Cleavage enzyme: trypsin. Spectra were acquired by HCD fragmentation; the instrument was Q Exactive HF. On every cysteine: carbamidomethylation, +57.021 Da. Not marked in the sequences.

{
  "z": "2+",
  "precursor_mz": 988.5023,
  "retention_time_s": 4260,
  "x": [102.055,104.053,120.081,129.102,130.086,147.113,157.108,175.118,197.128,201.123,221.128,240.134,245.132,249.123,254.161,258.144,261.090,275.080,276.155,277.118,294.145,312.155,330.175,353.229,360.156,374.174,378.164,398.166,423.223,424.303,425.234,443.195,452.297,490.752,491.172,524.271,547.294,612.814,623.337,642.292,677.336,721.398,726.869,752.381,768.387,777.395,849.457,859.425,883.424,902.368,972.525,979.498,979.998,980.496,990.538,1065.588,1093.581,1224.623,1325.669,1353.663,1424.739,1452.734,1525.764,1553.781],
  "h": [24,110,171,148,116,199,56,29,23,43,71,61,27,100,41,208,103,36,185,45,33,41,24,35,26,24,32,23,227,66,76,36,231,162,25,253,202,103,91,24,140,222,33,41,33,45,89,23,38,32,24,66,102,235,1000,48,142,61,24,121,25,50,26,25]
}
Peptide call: RPVVPGDQMIMEVTFEK
Confidence in the match: 99%
Alternatives: none
Modifications: none; Chemical formula: C87H142N22O26S2; Theoretical neutral mass: 1974.9907 Da; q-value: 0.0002; Precursor neutral mass: 1974.990 Da; Order taken from the database: R1-P2, P5-D7
Fragment assignments:
147.113 → y1
276.155 → y2
423.223 → y3
524.271 → y4
623.337 → y5
752.381 → y6
883.424 → y7
254.161 → b2
353.229 → b3
452.297 → b4
721.398 → b7
849.457 → b8
425.234 → b8^2
980.496 → b9
490.752 → b9^2
1093.581 → b10
547.294 → b10^2
1224.623 → b11
612.814 → b11^2
1353.663 → b12
677.336 → b12^2
1452.734 → b13
726.869 → b13^2
1553.781 → b14
777.395 → b14^2
129.102 → y1-H2O
130.086 → y1-NH3
258.144 → y2-H2O
768.387 → b14-H2O^2
424.303 → a4
1065.588 → a10
1325.669 → a12
1424.739 → a13
979.498 → p-H2O^2
197.128 → int PV
201.123 → int VT
221.128 → int TF-CO
245.132 → int MI
249.123 → int TF
261.090 → int ME
277.118 → int FE
360.156 → int MEV
374.174 → int IME
378.164 → int TFE
398.166 → int PGDQ
642.292 → int PGDQMI
102.055 → imm E
104.053 → imm M
120.081 → imm F
979.998 → p-H2O^2 iso1